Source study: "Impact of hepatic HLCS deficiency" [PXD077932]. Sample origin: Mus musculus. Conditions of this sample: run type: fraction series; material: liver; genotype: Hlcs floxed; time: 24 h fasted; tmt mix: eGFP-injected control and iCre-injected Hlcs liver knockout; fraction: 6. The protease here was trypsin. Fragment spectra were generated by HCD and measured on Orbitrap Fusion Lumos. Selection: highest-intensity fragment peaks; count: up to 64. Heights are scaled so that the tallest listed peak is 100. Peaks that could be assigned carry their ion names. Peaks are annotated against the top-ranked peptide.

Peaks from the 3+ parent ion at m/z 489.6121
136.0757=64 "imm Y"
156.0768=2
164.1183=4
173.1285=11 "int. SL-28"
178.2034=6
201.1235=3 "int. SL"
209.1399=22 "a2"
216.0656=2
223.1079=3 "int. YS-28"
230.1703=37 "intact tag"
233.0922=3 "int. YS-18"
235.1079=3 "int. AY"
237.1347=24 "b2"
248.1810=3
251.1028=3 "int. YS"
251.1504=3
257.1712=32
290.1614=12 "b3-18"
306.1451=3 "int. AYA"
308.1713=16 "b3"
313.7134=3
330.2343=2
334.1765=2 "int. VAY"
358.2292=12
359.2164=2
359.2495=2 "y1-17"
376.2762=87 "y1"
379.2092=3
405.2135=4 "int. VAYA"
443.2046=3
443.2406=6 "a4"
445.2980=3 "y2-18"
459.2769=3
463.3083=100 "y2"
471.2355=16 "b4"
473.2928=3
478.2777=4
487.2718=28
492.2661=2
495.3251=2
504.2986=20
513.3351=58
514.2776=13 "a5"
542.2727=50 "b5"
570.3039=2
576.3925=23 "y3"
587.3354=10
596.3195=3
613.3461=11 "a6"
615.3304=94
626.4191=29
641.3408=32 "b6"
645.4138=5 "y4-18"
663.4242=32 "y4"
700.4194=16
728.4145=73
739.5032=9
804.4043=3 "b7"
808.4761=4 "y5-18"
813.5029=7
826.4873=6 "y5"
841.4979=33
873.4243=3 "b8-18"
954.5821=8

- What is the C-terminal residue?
  Lysine, i.e. K.

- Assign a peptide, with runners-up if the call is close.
  HVAYAVYSLSK[+229.1629] (confidence 99%)

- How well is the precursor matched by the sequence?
  Calculated m/z: 489.6117; error: +0.9 ppm.

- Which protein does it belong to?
  Murinoglobulin-1 (Mug1, P28665), residues 436 to 446; number of other genes with the same peptide: 1.

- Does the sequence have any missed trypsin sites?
  No, none.

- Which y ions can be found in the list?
  y1, y2, y3, y4 and y5.